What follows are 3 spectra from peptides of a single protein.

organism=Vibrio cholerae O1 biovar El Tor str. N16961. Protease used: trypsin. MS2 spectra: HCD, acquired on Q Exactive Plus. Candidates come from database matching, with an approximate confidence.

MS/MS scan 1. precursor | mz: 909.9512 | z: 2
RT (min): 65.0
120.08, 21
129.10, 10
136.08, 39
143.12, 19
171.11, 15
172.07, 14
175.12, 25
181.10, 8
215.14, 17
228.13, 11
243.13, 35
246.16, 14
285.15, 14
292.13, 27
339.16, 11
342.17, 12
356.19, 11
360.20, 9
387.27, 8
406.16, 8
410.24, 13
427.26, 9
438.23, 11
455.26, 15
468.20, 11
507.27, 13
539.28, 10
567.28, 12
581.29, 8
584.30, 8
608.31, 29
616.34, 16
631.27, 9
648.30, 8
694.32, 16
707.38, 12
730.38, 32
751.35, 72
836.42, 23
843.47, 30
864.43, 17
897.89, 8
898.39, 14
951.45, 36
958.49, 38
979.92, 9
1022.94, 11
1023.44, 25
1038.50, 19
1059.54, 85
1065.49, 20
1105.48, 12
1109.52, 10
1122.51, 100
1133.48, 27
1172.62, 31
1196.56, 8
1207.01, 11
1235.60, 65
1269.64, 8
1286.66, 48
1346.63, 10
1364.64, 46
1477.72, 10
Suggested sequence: AVGNLELGNDEVTFNAR
How sure: 0.99
Annotated peaks: Imm-F 120.08, a2 143.12, b2 171.11, internal-GN 172.07, y1 175.12, internal-LE-CO 215.14, b3 228.13, internal-LE 243.13, y2 246.16, internal-GNL 285.15, b4 342.17, y3 360.20, a5 427.26, b5-NH3 438.23, b5 455.26, y4 507.27, b6-NH3 567.28, b6 584.30, y5 608.31, y6 707.38, y7 836.42, y8 951.45, y9 1065.49, y10-NH3 1105.48, y10 1122.51, y11 1235.60, y12-H2O 1346.63, y12 1364.64, y13 1477.72

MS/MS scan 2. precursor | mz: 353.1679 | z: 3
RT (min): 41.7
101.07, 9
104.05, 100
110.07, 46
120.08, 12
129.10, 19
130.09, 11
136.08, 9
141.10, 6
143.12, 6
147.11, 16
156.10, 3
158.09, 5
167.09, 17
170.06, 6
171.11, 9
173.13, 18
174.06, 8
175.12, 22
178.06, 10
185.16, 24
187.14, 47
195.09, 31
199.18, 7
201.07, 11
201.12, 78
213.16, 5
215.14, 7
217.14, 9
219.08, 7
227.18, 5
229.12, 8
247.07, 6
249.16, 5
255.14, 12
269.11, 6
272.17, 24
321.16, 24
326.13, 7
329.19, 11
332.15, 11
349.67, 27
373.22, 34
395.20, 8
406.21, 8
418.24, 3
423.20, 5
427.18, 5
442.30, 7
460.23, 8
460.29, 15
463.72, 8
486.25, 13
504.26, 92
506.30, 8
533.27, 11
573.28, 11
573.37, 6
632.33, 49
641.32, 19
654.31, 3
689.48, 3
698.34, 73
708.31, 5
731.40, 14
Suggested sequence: MDIGHMTPR
How sure: 0.99
Annotated peaks: Imm-M 104.05, Imm-H 110.07, internal-IG-CO 143.12, y1-NH3 158.09, internal-GH-CO 167.09, internal-IG 171.11, y1 175.12, internal-GH 195.09, internal-DI-CO 201.12, a2 219.08, internal-DI 229.12, b2 247.07, y2-NH3 255.14, internal-HM 269.11, y2 272.17, y5^2 321.16, internal-GHM 326.13, y6^2 349.67, y3 373.22, y7^2 406.21, internal-DIGH 423.20, internal-GHMT 427.18, y8^2 463.72, y4-H2O 486.25, y4 504.26, y5 641.32, y6 698.34

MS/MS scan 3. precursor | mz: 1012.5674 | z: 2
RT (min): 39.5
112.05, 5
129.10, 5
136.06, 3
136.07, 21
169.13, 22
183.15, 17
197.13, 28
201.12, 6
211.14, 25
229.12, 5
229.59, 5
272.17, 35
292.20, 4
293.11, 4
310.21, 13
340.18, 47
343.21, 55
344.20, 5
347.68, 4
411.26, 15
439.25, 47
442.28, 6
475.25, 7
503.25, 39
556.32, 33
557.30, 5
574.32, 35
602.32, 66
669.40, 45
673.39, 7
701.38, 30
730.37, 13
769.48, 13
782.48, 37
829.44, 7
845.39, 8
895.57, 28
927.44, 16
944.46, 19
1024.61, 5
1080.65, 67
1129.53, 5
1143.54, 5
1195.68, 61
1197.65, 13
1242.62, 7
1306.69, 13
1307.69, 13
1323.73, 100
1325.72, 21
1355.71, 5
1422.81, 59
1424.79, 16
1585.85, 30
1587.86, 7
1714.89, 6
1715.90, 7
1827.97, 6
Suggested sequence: VPLEYVQDGQIILNVAPR
How sure: 0.99
Annotated peaks: Imm-Y 136.07, a2 169.13, internal-PL-CO 183.15, b2 197.13, internal-PL 211.14, y2 272.17, b3-H2O 292.20, internal-EY 293.11, b3 310.21, internal-PLE 340.18, y3 343.21, a4 411.26, b4 439.25, y4 442.28, internal-PLEY 503.25, y5 556.32, a5 574.32, b5 602.32, y6 669.40, a6 673.39, b6 701.38, internal-PLEYVQ 730.37, y7 782.48, b7 829.44, y8 895.57, b8-NH3 927.44, b8 944.46, y10 1080.65, b10 1129.53, y11 1195.68, b11 1242.62, y12-NH3 1306.69, y12-NH3+i 1307.69, y12 1323.73, b12 1355.71, y13 1422.81, y14 1585.85, y15 1714.89, y15+i 1715.90, y16 1827.97

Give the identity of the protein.
Stringent starvation protein B (VC_0577, Q9KUE4).

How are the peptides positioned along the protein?
MDIGHMTPR (5-13), VPLEYVQDGQIILNVAPR (45-62), AVGNLELGNDEVTFNAR (63-79).

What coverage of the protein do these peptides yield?
44 of 158 residues covered (28%).